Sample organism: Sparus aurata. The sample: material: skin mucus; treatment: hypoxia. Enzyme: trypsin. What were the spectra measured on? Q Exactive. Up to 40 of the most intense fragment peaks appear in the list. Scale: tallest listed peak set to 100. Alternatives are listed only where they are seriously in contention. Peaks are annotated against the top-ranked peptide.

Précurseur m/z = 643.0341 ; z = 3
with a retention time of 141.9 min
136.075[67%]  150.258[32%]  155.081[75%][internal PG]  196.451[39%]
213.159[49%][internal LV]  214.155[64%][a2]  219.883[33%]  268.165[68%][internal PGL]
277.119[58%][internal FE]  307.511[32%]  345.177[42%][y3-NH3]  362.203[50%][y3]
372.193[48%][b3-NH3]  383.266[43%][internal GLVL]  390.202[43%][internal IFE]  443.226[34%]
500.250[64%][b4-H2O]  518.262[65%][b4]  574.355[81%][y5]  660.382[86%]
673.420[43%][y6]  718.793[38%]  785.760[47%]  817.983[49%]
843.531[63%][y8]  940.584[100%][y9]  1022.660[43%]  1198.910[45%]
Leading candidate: QIFELLDQPGLVLVQSK, probability 90%
Elemental formula: C89H147N21O26; Share of listed intensity explained: 64%; Bonds covered: 6 of 16; Protein match: PurE domain-containing protein (PAICS, A0A671TYT7); Protein positions: 634-650; Taxon: Sparus aurata